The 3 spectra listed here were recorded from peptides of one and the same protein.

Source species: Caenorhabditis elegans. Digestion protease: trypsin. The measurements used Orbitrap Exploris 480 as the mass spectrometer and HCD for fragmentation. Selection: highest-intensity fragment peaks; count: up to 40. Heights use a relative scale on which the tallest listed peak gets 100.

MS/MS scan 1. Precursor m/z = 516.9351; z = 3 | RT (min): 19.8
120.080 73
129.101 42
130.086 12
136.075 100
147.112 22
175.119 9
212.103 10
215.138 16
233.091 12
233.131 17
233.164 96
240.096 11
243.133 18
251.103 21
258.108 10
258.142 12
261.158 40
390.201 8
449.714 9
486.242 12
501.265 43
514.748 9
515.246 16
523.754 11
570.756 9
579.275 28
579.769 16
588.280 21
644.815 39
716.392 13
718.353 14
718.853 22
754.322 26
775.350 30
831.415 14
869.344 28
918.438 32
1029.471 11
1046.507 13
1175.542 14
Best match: IFIEQSDSKPQEK (near certain, 99%)
Peaks accounted for:
120.080 73 F immonium
129.101 42 y1-H2O
130.086 12 y1-NH3
136.075 100 ?
147.112 22 y1
175.119 9 ?
212.103 10 ?
215.138 16 IE-CO internal
233.091 12 ?
233.131 17 ?
233.164 96 a2
240.096 11 EQ-H2O internal
243.133 18 IE internal
251.103 21 ?
258.108 10 EQ internal
258.142 12 y2-H2O
261.158 40 b2
390.201 8 FIE internal
449.714 9 ?
486.242 12 ?
501.265 43 y4
514.748 9 y9-H2O^2
515.246 16 y9-NH3^2
523.754 11 y9^2
570.756 9 ?
579.275 28 y10-H2O^2
579.769 16 y10-NH3^2
588.280 21 y10^2
644.815 39 y11^2
716.392 13 y6
718.353 14 y12^2
718.853 22 y12^2 isotope
754.322 26 ?
775.350 30 ?
831.415 14 y7
869.344 28 ?
918.438 32 y8
1029.471 11 y9-NH3
1046.507 13 y9
1175.542 14 y10

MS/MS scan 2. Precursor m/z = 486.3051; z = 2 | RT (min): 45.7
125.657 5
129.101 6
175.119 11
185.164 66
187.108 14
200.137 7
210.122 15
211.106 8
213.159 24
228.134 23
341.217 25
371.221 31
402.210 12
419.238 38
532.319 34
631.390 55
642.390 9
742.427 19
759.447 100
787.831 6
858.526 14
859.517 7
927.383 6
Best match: IVQVLPFR (near certain, 99%)
Peaks accounted for:
125.657 5 ?
129.101 6 ?
175.119 11 y1
185.164 66 a2
187.108 14 ?
200.137 7 VQ-CO internal
210.122 15 ?
211.106 8 ?
213.159 24 b2
228.134 23 VQ internal
341.217 25 b3
371.221 31 ?
402.210 12 y3-NH3
419.238 38 y3
532.319 34 y4
631.390 55 y5
642.390 9 ?
742.427 19 y6-NH3
759.447 100 y6
787.831 6 ?
858.526 14 y7
859.517 7 ?
927.383 6 ?

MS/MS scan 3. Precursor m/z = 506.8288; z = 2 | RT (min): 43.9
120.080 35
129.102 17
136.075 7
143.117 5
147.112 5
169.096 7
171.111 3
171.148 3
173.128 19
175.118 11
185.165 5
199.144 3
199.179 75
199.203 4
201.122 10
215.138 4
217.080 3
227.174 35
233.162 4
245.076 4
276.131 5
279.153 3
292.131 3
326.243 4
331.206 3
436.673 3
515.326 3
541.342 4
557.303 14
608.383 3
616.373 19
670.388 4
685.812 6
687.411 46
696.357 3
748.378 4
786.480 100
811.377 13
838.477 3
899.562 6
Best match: LIVATNILR (near certain, 99%)
Peaks accounted for:
120.080 35 ?
129.102 17 ?
136.075 7 ?
143.117 5 VA-CO internal
147.112 5 ?
169.096 7 ?
171.111 3 VA internal
171.148 3 ?
173.128 19 ?
175.118 11 y1
185.165 5 ?
199.144 3 ?
199.179 75 a2
199.203 4 ?
201.122 10 ?
215.138 4 ?
217.080 3 ?
227.174 35 b2
233.162 4 ?
245.076 4 ?
276.131 5 ?
279.153 3 ?
292.131 3 ?
326.243 4 b3
331.206 3 ?
436.673 3 ?
515.326 3 y4
541.342 4 ?
557.303 14 ?
608.383 3 ?
616.373 19 y5
670.388 4 y6-NH3
685.812 6 ?
687.411 46 y6
696.357 3 ?
748.378 4 ?
786.480 100 y7
811.377 13 ?
838.477 3 ?
899.562 6 y8

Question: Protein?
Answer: UBA domain-containing protein (CELE_T24B8.7, G5EG81).